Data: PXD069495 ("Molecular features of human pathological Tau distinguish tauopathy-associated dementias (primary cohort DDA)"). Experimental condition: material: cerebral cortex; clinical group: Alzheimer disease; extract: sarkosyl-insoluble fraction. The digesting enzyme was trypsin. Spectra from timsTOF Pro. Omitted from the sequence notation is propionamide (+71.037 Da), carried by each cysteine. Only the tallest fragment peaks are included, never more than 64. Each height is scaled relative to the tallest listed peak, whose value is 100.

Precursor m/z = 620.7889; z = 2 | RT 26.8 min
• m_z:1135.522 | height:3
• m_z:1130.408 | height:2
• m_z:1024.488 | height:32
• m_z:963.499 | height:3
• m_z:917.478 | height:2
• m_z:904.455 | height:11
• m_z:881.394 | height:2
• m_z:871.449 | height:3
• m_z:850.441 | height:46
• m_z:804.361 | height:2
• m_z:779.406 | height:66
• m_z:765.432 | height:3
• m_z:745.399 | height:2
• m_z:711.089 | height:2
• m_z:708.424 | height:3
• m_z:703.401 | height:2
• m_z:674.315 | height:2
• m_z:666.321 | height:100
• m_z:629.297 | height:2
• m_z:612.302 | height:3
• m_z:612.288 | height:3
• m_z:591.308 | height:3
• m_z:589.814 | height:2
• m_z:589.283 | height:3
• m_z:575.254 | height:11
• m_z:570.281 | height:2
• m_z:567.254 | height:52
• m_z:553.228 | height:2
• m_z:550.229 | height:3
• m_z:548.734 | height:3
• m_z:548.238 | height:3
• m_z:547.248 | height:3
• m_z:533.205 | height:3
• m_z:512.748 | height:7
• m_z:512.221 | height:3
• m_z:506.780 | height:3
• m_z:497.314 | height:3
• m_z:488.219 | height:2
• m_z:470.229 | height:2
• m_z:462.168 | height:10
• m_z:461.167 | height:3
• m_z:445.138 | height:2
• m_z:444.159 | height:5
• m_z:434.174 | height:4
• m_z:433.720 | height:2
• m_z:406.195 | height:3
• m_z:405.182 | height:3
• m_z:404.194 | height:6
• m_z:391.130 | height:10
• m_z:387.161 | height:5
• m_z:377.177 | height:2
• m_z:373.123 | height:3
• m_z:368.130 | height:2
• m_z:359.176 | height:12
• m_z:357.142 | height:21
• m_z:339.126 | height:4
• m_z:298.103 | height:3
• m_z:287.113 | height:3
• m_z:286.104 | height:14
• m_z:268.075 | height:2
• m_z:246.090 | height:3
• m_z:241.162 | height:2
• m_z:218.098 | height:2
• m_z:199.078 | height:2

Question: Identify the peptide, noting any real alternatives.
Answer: SECAIVYNDR (high)

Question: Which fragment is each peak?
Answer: 404.194 -> y3+ +NDR; 567.254 -> y4+ +Y; 666.321 -> y5+ +V; 779.406 -> y6+ +I; 850.441 -> y7+ +A; 1024.488 -> y8+ +C; 512.748 -> y8++; 391.130 -> b3+ +SEC; 462.168 -> b4+ +A; 575.254 -> b5+ +I; 674.315 -> b6+ +V; 387.161 -> y3-NH3+; 550.229 -> y4-NH3+; 1135.522 -> y9-H2O+; 373.123 -> b3-H2O+; 444.159 -> b4-H2O+; 434.174 -> a4+; 218.098 -> int(CA-CO); 246.090 -> int(CA); 359.176 -> int(CAI); 488.219 -> int(ECAI)